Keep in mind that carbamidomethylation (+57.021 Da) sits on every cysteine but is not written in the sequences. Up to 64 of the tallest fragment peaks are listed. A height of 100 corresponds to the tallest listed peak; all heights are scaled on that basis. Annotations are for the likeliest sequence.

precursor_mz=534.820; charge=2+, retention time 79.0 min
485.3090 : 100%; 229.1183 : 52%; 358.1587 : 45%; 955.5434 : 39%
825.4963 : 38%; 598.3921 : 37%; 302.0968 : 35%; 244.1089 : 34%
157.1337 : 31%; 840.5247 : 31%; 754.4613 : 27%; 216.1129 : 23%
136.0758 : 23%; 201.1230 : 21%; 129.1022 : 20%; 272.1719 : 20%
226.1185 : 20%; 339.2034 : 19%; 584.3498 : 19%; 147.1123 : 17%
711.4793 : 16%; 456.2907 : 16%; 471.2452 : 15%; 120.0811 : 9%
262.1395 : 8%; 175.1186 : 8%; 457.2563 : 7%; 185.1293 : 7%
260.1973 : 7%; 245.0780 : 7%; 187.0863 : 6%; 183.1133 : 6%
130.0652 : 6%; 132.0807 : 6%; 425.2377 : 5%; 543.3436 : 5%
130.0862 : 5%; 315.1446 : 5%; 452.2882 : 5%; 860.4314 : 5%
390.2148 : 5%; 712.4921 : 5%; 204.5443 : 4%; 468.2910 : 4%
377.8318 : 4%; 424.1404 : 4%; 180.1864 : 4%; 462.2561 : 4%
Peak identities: 485.3090 [y4], 229.1183 [b2], 358.1587 [b3], 955.5434 [y8], 598.3921 [y5], 840.5247 [y7], 201.1230 [a2], 129.1022 [y1-18], 226.1185 [internal PQ], 339.2034 [internal LPQ], 147.1123 [y1], 711.4793 [y6], 471.2452 [b4], 260.1973 [y2], 245.0780 [internal DE], 130.0862 [y1-17], 452.2882 [internal ILPQ]
Matches:
* IDEILPQIK: 0.99
Mods: none; Chemical formula: C49H85N11O15; Share of listed intensity explained: 54%; Cleavages seen: 7 of 8; Precursor neutral mass: 1067.625 Da; Stretches of unproven order: P6-Q7

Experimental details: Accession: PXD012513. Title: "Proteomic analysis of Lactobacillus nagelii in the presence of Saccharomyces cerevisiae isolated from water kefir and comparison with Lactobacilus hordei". Sample conditions: organism: Liquorilactobacillus hordei; strain: TMW 1.1822; material: whole culture cells; treatment: none (single culture); time: 10 hour; medium: water kefir medium. The proteins were cleaved with trypsin. Fragment spectra were generated by HCD and measured on Q Exactive HF.